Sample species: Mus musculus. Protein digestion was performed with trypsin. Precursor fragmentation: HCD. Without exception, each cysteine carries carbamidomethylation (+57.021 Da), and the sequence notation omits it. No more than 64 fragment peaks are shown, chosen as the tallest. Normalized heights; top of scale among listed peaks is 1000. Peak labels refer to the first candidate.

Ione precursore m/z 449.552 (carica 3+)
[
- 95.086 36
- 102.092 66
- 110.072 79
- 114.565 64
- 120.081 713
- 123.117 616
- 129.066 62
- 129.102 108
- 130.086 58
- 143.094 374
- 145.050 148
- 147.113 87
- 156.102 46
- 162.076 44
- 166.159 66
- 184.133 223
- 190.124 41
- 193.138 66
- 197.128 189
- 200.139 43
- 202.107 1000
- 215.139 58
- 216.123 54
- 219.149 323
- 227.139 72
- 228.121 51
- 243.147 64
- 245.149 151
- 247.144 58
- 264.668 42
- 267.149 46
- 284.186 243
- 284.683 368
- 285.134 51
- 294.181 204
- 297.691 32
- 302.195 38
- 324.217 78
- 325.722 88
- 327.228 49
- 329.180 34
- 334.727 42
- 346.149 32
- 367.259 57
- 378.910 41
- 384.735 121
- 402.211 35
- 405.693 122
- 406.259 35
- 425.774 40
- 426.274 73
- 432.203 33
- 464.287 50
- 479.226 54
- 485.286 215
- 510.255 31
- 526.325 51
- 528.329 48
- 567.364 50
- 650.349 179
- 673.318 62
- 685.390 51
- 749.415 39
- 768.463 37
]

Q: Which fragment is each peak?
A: {"y1 +K": 147.11, "y2 +F": 294.18, "y4 +SE": 510.26, "y5 +Y": 673.32, "y6^2 +H": 405.69, "y7^2 +F": 479.23, "y1-H2O": 129.10, "y1-NH3": 130.09, "a2": 215.14, "imm(H)": 110.07, "imm(F)": 120.08}

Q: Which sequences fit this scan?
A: EIFFHYSEFK
Match probability: 99%
Not ruled out: none close

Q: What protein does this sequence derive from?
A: Cold shock domain-containing protein E1 (Csde1, Q91W50), residues 208 to 217.

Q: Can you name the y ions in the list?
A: y1, y2, y4, y5, y6 and y7.

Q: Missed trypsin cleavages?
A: It has none.

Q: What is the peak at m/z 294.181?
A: m/z 294.181, ion y2, the last 2 residues (FK), charge 1+.